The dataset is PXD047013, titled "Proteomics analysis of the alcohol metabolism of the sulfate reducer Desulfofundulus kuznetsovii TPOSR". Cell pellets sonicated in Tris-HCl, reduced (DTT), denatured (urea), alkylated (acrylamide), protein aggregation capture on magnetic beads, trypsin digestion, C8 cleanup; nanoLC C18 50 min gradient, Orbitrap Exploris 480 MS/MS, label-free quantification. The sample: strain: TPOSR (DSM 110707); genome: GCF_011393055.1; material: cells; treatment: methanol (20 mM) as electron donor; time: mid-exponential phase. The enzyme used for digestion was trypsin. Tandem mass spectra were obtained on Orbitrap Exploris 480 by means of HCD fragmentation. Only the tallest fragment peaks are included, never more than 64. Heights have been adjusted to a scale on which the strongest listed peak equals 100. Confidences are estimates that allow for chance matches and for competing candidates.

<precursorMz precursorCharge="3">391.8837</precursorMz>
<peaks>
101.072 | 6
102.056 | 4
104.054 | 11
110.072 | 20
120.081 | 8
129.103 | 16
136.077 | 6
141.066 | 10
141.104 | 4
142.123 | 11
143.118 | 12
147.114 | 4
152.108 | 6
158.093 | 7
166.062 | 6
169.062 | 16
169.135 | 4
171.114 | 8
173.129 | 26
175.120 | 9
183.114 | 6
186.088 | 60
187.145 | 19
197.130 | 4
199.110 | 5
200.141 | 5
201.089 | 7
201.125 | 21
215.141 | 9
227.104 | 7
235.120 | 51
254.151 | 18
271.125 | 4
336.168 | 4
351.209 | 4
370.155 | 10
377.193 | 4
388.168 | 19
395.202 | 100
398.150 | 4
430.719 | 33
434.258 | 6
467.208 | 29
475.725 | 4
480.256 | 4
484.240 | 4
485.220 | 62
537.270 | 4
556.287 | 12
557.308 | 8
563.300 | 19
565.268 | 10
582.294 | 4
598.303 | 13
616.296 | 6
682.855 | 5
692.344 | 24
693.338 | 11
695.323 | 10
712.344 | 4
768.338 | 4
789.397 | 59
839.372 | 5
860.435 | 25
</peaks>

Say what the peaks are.
* 175.120 = y(1)
* 434.258 = y(3)
* 563.300 = y(4)
* 692.344 = y(5)
* 789.397 = y(6)
* 395.202 = y(6) 2+
* 860.435 = y(7)
* 430.719 = y(7) 2+
* 480.256 = y(8) 2+
* 215.141 = b(2)
* 158.093 = y(1)-NH3
* 197.130 = b(2)-H2O
* 187.145 = a(2)
* 102.056 = imm(E)
* 104.054 = imm(M)

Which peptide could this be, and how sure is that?
- LTVAPEEMKR | 0.99

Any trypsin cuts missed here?
1 altogether: after K9.

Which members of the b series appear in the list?
b2.

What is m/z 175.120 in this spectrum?
The peak at m/z 175.120 comes from y(1), that is, the last residue (R), charge 1+.

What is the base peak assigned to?
m/z: 395.202 | Ion: y(6) 2+ | Description: the last 6 residues (PEEMKR), charge 2+